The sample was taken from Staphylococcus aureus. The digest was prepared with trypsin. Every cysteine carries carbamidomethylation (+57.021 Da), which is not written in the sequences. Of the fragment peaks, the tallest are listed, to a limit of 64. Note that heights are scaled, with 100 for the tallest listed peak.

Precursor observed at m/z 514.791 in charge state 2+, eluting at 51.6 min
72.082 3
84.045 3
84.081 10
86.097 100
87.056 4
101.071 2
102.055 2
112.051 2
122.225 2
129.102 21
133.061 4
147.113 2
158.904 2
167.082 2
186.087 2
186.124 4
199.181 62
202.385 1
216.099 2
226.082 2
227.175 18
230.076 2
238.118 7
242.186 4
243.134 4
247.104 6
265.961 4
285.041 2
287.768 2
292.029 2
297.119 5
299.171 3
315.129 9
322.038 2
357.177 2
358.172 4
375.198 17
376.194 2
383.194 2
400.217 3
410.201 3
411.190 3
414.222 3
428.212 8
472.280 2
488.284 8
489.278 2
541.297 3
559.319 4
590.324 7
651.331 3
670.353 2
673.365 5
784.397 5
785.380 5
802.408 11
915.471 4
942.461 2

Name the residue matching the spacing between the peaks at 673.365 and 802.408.
The difference is 129.043, which corresponds to glutamate (E), residue mass 129.043.

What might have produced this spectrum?
IIENALKNN (confidence 0.99)

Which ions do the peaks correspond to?
84.045 [imm. E-18] | 84.081 [imm. K-17] | 86.097 [imm. L/I] | 87.056 [imm. N] | 102.055 [imm. E] | 133.061 [y1] | 186.087 [int(NA)] | 199.181 [a2] | 227.175 [b2] | 230.076 [y2-17] | 242.186 [int(LK)] | 243.134 [int(IE)] | 247.104 [y2] | 297.119 [int(ENA-18)] | 299.171 [int(NAL)] | 315.129 [int(ENA)] | 357.177 [int(IEN)] | 358.172 [y3-17] | 375.198 [y3] | 428.212 [int(IENA)] | 488.284 [y4] | 541.297 [b5] | 559.319 [y5] | 673.365 [y6] | 784.397 [y7-18] | 785.380 [y7-17] | 802.408 [y7]

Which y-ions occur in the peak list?
y1, y2, y3, y4, y5, y6 and y7.

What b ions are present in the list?
b2 and b5.

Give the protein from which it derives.
2-oxoglutarate dehydrogenase E1 component (odhA, P0C601), residues 924 to 932.